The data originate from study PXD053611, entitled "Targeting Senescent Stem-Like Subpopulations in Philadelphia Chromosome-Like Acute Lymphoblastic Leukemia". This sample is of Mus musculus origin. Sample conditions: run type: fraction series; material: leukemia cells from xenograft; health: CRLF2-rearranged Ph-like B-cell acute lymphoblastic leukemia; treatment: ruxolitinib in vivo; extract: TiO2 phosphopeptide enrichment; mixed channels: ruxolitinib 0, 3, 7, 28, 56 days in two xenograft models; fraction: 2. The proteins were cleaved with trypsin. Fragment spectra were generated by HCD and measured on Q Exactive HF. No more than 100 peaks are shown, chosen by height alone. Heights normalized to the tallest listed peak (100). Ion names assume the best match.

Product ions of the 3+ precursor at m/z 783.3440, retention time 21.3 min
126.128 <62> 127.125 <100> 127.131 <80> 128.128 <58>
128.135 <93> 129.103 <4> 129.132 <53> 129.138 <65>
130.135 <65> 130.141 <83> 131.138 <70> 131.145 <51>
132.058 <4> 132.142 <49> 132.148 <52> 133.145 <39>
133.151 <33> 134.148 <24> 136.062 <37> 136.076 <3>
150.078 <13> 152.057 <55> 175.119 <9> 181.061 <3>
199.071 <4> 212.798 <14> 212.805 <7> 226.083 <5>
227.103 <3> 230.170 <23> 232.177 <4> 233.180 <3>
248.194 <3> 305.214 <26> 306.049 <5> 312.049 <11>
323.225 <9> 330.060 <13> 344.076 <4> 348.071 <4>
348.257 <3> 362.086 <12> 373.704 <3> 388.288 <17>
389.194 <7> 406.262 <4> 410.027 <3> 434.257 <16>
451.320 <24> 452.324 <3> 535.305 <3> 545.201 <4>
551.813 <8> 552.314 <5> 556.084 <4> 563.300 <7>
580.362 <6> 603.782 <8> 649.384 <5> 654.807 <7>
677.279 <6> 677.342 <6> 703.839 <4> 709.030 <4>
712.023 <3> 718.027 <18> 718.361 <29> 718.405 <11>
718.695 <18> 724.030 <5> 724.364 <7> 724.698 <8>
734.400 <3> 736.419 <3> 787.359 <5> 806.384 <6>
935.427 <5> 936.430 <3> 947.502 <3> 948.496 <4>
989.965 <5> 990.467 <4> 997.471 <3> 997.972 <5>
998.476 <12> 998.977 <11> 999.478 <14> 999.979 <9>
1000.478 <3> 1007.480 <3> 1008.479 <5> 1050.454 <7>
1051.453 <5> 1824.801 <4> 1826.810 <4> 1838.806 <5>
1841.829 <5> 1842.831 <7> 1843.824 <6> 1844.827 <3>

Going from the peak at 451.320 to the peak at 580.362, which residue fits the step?
Gap 129.042: glutamate (E), residue mass 129.043.

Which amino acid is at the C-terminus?
K = lysine.

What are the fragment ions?
451.320 -> y1 +K(+304.21), 580.362 -> y2 +E, 434.257 -> b1 +(+304.21)-E, 563.300 -> b2 +E, 677.342 -> b3 +N, 806.384 -> b4 +E, 935.427 -> b5 +E, 1050.454 -> b6 +D, 603.782 -> b7^2 +R, 649.384 -> y3-H3PO4, 787.359 -> y10-H3PO4^2, 406.262 -> a1, 535.305 -> a2, 305.214 -> intact tag, 126.128 -> tag reporter, 127.125 -> tag reporter, 127.131 -> tag reporter, 128.128 -> tag reporter, 128.135 -> tag reporter, 129.132 -> tag reporter, 129.138 -> tag reporter, 130.135 -> tag reporter, 130.141 -> tag reporter, 131.138 -> tag reporter, 131.145 -> tag reporter, 132.142 -> tag reporter, 132.148 -> tag reporter, 133.145 -> tag reporter, 133.151 -> tag reporter, 134.148 -> tag reporter, 452.324 -> y1 iso1, 936.430 -> b5 iso1, 1051.453 -> b6 iso1

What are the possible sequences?
(+304.21)-EENEEDREVS(+79.97)S(+79.97)EK(+304.21)
Confidence: 99%

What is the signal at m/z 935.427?
m/z 935.427 is identified as b5, representing the first 5 residues (EENEE), charge 1+.